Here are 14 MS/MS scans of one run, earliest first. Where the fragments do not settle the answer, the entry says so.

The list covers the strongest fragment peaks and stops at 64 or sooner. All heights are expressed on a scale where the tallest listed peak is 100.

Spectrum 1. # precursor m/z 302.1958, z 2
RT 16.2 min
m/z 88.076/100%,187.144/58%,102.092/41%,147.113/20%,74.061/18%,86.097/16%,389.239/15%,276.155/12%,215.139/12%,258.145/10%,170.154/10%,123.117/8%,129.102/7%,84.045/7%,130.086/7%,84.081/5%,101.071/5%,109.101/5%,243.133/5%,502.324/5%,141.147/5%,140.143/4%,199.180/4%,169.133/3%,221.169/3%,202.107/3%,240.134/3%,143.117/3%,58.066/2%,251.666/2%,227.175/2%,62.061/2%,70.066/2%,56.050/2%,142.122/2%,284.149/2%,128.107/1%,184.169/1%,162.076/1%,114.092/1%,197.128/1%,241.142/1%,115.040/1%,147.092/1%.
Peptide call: no reliable match

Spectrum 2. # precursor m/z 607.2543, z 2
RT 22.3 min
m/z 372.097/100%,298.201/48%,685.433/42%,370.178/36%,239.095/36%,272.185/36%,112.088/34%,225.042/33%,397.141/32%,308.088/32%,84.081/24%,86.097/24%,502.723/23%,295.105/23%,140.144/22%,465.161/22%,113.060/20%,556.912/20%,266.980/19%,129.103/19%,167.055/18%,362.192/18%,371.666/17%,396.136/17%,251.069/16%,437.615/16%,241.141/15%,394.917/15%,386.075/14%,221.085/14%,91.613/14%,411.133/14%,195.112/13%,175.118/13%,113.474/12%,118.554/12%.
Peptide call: no reliable match

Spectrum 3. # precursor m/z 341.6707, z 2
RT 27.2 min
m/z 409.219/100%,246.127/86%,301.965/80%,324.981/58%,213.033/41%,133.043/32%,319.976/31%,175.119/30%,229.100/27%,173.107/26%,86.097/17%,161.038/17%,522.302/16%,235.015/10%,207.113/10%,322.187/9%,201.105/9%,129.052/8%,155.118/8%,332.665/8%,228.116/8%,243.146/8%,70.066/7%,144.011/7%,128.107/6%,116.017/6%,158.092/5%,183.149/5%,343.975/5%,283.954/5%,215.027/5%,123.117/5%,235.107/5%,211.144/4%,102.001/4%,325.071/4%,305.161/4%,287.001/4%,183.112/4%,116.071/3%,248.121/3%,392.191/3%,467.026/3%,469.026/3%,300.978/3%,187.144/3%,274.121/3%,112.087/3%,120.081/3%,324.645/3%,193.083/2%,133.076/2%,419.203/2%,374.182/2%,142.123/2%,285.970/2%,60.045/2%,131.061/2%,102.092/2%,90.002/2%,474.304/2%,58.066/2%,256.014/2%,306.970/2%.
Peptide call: not identified

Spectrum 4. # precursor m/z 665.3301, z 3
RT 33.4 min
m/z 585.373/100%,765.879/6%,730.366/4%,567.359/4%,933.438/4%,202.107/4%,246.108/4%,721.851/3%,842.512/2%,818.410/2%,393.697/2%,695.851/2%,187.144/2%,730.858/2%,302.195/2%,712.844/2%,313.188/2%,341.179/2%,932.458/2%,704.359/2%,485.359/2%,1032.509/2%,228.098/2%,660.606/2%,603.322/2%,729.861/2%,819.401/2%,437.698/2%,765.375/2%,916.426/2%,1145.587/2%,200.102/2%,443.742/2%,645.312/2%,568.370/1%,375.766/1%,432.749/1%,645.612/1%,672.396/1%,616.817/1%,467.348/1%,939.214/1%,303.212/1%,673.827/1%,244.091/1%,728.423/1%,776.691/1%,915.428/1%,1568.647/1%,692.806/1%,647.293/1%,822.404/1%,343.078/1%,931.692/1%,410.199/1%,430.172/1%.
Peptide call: unidentified

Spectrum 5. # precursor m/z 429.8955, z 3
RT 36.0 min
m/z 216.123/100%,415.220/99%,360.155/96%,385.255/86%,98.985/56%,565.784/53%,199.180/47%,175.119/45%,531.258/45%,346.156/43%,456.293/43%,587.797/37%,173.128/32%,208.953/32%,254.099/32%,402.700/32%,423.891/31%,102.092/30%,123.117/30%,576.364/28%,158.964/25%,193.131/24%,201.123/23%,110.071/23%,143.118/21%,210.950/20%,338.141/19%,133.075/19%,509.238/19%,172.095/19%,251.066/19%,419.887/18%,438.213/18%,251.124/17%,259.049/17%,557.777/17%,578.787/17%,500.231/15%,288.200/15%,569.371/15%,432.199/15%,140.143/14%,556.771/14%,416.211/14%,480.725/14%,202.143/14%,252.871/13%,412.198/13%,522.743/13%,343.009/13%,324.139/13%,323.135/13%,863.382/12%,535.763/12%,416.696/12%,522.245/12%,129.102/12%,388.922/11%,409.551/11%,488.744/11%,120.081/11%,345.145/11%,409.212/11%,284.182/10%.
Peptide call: no peptide assigned

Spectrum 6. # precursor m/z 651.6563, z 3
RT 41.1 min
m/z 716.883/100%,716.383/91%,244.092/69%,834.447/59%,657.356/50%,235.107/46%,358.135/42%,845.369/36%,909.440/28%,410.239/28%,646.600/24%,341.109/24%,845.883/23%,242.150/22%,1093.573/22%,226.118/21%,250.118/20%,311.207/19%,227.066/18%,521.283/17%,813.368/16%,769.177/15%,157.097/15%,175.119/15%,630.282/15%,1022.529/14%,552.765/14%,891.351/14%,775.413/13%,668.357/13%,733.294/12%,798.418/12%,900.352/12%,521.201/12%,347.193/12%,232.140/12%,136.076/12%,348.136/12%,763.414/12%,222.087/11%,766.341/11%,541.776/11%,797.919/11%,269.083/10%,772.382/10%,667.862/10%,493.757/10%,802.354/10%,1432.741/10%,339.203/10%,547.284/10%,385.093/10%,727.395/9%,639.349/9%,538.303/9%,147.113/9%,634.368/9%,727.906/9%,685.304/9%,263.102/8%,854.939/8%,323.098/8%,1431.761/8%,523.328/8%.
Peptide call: unknown

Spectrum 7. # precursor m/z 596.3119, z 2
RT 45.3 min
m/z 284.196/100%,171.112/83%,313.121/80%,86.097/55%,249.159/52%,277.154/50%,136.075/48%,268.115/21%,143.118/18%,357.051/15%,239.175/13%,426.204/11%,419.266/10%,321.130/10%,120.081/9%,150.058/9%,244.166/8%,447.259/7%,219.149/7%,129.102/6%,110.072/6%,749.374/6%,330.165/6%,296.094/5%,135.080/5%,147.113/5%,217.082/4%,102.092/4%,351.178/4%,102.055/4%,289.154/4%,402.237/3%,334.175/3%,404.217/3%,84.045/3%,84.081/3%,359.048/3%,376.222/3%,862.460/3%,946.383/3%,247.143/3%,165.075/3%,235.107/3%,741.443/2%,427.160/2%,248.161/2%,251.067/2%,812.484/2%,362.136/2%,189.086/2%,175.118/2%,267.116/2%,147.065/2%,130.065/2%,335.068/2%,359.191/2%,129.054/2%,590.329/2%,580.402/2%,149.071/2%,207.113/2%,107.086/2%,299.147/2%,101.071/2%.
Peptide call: none found

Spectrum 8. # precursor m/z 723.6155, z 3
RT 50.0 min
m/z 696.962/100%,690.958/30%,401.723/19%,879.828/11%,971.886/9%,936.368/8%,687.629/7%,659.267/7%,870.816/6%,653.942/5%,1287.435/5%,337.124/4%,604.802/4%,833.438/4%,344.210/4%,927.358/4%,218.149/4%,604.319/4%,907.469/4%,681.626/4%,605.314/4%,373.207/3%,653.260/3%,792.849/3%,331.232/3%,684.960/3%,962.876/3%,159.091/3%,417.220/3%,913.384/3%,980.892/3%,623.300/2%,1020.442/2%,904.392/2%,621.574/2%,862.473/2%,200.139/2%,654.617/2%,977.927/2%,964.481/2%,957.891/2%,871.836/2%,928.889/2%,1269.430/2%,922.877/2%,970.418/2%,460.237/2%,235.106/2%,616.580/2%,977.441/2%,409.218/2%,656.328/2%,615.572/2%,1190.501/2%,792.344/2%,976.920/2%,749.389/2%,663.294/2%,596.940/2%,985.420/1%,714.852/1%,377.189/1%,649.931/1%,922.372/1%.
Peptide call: unidentified

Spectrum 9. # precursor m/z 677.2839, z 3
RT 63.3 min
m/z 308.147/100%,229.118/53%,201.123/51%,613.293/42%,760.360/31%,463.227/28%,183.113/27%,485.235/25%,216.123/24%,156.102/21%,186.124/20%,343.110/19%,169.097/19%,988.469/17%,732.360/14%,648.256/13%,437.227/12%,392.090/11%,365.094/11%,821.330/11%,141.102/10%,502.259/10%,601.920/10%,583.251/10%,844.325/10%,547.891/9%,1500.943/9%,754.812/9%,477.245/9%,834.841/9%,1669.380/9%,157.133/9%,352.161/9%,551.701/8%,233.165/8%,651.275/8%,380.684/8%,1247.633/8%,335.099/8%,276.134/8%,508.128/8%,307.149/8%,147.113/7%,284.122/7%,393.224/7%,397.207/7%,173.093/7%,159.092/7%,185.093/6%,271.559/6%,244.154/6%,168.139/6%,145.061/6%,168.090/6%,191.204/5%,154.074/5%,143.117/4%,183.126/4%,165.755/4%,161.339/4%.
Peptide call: not identified

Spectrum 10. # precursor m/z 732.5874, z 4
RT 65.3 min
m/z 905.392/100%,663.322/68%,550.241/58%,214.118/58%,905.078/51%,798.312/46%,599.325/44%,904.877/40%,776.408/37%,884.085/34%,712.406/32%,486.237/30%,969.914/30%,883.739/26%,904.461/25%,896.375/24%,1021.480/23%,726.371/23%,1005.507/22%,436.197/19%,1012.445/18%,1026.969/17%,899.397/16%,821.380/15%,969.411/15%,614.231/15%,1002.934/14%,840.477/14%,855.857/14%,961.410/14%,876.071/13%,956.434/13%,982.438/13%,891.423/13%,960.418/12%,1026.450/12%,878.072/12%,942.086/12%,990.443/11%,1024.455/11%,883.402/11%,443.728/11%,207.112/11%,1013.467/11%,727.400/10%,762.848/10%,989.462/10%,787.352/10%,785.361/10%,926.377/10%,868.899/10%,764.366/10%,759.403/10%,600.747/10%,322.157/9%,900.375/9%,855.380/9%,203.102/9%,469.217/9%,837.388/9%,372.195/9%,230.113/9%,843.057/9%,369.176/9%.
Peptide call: no peptide assigned

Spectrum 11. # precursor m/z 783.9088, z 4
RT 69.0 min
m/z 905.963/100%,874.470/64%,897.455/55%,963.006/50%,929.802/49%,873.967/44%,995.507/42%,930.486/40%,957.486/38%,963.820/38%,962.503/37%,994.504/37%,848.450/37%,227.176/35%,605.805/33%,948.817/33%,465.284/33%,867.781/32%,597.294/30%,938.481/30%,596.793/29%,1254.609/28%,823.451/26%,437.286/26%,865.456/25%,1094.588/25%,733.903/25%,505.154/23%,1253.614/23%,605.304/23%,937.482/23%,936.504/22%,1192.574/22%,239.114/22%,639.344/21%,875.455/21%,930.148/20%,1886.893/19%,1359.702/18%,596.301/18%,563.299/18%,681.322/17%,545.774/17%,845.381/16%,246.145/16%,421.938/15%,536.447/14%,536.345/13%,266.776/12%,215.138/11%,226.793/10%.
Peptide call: unassigned

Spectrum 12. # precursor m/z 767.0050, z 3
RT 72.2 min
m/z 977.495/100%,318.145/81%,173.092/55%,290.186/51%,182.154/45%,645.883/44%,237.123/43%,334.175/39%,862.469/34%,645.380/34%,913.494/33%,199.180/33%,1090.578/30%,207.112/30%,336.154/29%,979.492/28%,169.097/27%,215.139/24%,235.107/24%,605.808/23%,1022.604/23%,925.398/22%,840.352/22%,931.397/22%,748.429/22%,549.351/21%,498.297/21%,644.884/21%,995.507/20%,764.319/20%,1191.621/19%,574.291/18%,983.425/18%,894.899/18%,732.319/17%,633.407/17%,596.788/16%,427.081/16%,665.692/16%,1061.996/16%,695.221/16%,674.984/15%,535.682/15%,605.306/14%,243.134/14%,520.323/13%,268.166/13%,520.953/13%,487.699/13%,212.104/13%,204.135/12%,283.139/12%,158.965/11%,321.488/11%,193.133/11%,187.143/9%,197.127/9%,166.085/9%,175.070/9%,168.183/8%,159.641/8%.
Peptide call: unknown

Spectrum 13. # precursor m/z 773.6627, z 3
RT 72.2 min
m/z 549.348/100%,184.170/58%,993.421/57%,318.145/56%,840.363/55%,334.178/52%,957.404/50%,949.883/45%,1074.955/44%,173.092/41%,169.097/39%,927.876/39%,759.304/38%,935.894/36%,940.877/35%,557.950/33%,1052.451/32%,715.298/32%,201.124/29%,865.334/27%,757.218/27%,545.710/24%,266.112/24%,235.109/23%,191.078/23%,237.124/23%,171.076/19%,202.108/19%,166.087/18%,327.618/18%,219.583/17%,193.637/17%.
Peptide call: no reliable match

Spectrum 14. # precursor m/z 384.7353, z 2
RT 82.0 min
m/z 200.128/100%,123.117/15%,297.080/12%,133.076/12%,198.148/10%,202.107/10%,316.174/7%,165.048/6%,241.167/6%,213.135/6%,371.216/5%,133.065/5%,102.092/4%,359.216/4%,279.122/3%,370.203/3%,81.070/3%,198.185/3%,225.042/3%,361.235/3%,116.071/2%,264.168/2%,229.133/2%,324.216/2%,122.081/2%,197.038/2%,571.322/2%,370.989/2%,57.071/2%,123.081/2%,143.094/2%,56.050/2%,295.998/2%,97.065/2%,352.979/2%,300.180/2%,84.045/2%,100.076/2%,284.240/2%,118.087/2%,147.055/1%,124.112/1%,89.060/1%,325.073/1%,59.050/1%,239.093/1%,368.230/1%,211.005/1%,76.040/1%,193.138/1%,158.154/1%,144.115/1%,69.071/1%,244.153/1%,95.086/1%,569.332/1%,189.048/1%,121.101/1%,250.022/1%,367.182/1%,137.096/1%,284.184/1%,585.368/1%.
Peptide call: no peptide assigned

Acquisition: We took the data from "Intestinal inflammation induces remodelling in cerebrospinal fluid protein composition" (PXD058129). Taxonomy: Mus musculus. Mice with colitis induced by dextran sodium sulfate were compared with control mice to test how peripheral intestinal inflammation changes cerebrospinal fluid protein composition. Label-free proteomics was run on single-animal CSF samples. Sample details: material: cerebrospinal fluid; extract: ENRICH-iST bead enrichment. Digestion protease: trypsin. What were the spectra measured on? Q Exactive.